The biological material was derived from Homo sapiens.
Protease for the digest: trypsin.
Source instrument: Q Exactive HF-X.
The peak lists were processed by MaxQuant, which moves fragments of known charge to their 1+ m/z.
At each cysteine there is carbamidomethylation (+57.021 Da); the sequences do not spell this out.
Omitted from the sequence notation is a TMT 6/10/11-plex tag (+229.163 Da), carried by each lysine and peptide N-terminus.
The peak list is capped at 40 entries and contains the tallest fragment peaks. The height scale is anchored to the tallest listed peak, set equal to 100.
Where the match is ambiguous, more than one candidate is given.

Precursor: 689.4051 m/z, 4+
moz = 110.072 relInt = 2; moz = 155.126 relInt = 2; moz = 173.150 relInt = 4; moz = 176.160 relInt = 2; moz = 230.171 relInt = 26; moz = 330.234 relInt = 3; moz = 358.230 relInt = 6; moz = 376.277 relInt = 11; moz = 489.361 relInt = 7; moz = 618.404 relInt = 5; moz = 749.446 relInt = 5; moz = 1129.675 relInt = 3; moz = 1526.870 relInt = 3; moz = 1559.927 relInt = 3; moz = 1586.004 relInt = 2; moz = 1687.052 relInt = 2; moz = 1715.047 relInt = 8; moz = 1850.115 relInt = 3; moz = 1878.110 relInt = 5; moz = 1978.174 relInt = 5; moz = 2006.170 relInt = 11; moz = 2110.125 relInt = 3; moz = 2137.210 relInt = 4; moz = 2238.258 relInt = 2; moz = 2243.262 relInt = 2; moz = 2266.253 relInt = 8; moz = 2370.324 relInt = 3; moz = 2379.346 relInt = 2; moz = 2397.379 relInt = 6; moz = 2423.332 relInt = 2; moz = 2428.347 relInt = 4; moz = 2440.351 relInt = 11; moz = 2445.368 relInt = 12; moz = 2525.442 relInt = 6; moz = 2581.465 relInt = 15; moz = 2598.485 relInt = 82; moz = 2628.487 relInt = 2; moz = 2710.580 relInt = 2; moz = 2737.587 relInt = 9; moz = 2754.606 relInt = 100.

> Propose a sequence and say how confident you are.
{"QTQGQKVKEYQMELK": 0.99}

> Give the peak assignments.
{"230.171": "whole tag", "330.234": "a1", "358.230": "b1", "376.277": "y1", "489.361": "y2", "618.404": "y3", "749.446": "y4", "1129.675": "b6", "1526.870": "y8", "1586.004": "b8", "1687.052": "a9", "1715.047": "b9", "1850.115": "a10", "1878.110": "b10", "1978.174": "a11", "2006.170": "b11", "2137.210": "b12", "2238.258": "a13", "2266.253": "b13", "2379.346": "b14", "2397.379": "y14", "2754.606": "prec"}